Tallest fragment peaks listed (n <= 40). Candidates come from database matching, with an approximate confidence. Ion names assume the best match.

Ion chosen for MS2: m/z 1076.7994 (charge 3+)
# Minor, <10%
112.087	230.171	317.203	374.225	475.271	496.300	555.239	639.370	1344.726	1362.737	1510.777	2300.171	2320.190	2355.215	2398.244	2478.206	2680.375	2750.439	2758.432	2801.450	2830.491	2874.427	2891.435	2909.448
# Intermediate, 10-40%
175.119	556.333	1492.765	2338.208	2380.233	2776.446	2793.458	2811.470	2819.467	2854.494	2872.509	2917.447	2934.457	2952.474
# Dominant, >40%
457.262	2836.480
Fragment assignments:
457.262 → b3-H3PO4
175.119 → y1
556.333 → y4
1492.765 → y13-H3PO4
230.171 → tag ion
317.203 → b1
112.087 → immonium R-NH3
555.239 → b3
374.225 → b2
639.370 → y5-H3PO4
Putative IDs:
1. (+229.16)-SGT(+79.97)PPRQGS(+79.97)ITS(+79.97)PQANEQSVT(+79.97)PQRR 45%
2. (+229.16)-SGT(+79.97)PPRQGSIT(+79.97)S(+79.97)PQANEQSVT(+79.97)PQRR 30%
3. (+229.16)-SGT(+79.97)PPRQGSITS(+79.97)PQANEQS(+79.97)VT(+79.97)PQRR 5%
4. something unlisted 20%
The fragments leave the site open.
Precursor neutral mass: 3227.376 Da

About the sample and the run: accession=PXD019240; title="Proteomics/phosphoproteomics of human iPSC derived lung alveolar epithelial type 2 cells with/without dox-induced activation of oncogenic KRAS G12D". Organism of origin: Homo sapiens. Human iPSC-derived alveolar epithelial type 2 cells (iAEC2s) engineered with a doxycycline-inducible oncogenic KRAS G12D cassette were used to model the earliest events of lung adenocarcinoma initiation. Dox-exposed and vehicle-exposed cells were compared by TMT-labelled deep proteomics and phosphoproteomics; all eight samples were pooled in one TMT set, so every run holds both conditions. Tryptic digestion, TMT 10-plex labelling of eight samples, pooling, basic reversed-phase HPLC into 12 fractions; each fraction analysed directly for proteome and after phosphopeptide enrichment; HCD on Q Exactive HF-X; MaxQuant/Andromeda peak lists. Recorded for this sample: strain: iPSC line with NKX2-1 GFP and SFTPC tdTomato reporters; material: iPSC-derived alveolar epithelial type 2 cells; genotype: doxycycline-inducible KRAS G12D in AAVS1; extract: phosphopeptide enrichment; tmt mix: doxycycline vs vehicle. Enzyme used for proteolysis: trypsin. Spectrometer: Q Exactive HF-X. The software merged each recognised isotope cluster into one peak at charge 1.